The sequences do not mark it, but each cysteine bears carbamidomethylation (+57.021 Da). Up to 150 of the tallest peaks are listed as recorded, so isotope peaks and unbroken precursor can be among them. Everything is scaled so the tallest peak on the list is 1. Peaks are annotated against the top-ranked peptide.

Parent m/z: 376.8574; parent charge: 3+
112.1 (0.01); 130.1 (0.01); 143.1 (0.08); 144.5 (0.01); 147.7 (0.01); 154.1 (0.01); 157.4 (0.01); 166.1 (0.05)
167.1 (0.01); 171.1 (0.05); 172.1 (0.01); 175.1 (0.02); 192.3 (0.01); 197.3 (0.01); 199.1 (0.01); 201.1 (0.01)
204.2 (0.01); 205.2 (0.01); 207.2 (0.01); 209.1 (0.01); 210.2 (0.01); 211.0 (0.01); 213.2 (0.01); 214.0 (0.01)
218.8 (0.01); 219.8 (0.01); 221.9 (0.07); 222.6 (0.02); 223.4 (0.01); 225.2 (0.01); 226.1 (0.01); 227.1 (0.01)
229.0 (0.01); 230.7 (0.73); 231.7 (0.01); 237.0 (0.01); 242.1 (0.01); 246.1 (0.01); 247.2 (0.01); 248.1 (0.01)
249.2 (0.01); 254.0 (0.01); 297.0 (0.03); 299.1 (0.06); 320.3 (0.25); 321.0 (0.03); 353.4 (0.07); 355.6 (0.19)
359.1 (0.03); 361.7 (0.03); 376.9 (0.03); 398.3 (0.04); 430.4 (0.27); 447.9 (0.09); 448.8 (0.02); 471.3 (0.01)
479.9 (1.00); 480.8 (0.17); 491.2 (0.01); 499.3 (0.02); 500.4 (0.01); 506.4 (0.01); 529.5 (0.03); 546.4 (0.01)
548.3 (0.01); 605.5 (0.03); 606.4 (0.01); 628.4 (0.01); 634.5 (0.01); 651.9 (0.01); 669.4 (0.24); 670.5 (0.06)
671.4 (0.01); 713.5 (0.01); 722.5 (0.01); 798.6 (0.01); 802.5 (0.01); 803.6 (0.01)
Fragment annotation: y7 2+ 479.9; y3 2+ 230.7; y6 2+ 430.4; y7 3+ 320.3; b6 669.4; a2 143.1; b6 isotope 670.5; b2 171.1; y2 2+ 166.1; y8 2+ 529.5; y5 2+ 361.7; y1 175.1
Best hit: AVVHM[+15.9949]DERR
Certainty: high
Other candidates: none in contention
PTMs: oxidation on M5 | Theoretical neutral mass: 1127.5506 Da | Mass error: -0.2 ppm | Cleavages seen: 7 of 8 | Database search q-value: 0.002 | From protein: ATP-dependent DNA/RNA helicase DHX36 (DHX36, Q9H2U1) | Taxon: Homo sapiens

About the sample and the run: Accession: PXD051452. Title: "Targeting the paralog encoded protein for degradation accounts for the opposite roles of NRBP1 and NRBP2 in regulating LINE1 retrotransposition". Taxonomy: Homo sapiens. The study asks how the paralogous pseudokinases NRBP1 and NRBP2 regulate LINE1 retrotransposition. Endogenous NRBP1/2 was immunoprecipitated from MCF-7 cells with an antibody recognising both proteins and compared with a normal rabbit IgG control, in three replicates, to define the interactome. The sample: strain: MCF-7; material: cells; extract: immunoprecipitate, in-gel trypsin digest. Protease used: trypsin. Fragments were measured at unit resolution, so match them within 0.5 m/z.